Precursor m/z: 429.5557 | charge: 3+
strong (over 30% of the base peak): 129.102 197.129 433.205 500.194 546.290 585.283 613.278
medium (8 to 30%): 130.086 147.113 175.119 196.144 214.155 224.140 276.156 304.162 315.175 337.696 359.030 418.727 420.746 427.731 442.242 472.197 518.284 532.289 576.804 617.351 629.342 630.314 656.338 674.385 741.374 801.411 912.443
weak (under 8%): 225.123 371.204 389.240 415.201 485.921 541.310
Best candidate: C[+39.9949]REALKLEER
Match confidence: leaning, 70%
Other possibilities: anything else (doubtful, 30%)
Precursor neutral mass: 1285.645 Da
Ions assigned:
y1 +R	175.119
y2 +E	304.162
y3 +E	433.205
y4 +L	546.290
y5 +K	674.385
y5²⁺	337.696
b4	500.194
b5 +L	613.278
b6 +K	741.374
b7²⁺ +L	427.731
b7-H2O²⁺	418.727
a4	472.197
a5	585.283

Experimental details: Source species: Macaca mulatta. Recorded for this sample: material: depleted plasma; health: cortical injury of primary motor cortex; time: 14 days after injury (before second infusion). Digest: trypsin. Instrument: Orbitrap Fusion Lumos, HCD.